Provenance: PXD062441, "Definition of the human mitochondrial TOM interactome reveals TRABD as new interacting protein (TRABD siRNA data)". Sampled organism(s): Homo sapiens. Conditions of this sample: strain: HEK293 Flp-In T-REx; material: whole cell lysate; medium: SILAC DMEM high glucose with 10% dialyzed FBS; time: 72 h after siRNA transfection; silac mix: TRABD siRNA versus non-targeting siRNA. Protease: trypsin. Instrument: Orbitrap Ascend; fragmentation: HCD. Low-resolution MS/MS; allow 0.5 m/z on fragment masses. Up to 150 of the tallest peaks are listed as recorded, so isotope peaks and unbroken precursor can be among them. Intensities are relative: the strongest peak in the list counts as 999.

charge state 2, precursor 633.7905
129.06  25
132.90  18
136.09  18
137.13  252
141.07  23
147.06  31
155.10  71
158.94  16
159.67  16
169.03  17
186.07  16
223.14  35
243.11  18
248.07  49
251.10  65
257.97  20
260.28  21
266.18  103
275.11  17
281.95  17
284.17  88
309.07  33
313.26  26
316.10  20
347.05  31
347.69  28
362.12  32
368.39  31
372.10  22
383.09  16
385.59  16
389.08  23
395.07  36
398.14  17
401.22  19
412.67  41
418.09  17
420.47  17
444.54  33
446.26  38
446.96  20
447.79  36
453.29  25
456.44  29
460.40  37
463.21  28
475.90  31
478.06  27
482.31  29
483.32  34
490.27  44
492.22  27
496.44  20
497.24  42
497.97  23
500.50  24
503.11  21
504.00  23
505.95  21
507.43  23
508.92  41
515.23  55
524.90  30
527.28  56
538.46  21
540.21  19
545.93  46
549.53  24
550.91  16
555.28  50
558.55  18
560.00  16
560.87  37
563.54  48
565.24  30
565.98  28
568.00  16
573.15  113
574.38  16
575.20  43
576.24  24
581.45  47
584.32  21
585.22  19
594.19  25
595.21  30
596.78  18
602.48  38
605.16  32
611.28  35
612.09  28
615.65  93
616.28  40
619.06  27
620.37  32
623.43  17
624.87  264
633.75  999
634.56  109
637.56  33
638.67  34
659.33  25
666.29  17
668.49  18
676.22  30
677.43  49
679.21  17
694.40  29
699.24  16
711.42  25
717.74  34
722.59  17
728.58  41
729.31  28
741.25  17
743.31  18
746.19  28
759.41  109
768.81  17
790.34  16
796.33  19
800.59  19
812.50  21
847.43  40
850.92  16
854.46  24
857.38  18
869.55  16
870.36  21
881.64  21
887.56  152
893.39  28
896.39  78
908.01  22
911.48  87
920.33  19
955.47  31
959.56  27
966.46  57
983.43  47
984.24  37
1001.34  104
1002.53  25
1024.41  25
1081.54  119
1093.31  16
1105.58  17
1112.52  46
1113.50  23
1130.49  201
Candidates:
* K(+8)ENQWC(cam)EEK(+8)	confident, 99%
Elemental formula: C40[13C]12H79N11[15N]4O19S; Monoisotopic mass: 1265.5681 Da; Cleavages seen: 8 of 8; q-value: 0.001; Observed mass: 1265.566 Da; Order taken from the database: none
Labelled peaks: [(137.13, "y1-H2O+"), (155.10, "y1+"), (248.07, "b2-H2O+"), (266.18, "b2+"), (284.17, "y2+"), (362.12, "b3-H2O+"), (490.27, "b4-H2O+"), (565.98, "y8++"), (573.15, "y4+"), (624.87, "parent-H2O++"), (694.40, "b5+"), (741.25, "y5-H2O+"), (759.41, "y5+"), (854.46, "b6+"), (887.56, "y6+"), (966.46, "b7-NH3+"), (983.43, "b7+"), (984.24, "b7+ isotope"), (1001.34, "y7+"), (1002.53, "y7+ isotope"), (1112.52, "b8+"), (1130.49, "y8+")]